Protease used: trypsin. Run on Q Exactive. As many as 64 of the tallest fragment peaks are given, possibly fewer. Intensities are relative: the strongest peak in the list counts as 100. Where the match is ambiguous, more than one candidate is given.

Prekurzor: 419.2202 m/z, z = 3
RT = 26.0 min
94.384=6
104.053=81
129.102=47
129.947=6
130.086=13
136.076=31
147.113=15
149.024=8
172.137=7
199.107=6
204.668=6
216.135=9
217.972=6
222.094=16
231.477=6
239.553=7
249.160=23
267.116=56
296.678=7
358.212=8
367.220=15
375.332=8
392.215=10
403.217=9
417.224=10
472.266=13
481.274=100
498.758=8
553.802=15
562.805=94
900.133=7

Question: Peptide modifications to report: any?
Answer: Nope.

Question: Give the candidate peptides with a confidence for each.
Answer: MYIDRGKTGSK - very strong

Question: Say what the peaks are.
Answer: 147.113 y1 | 392.215 y4 | 367.220 y7^2+ | 481.274 y9^2+ | 562.805 y10^2+ | 129.102 y1-H2O | 130.086 y1-NH3 | 216.135 y2-H2O | 358.212 y7-H2O^2+ | 472.266 y9-H2O^2+ | 553.802 y10-H2O^2+ | 267.116 a2 | 104.053 imm. M | 136.076 imm. Y

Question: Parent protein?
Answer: Uncharacterized protein (C4B63_2g732, A0A2V2W4N8, Trypanosoma cruzi), residues 290 to 300 (other genes whose proteins hold it: 3).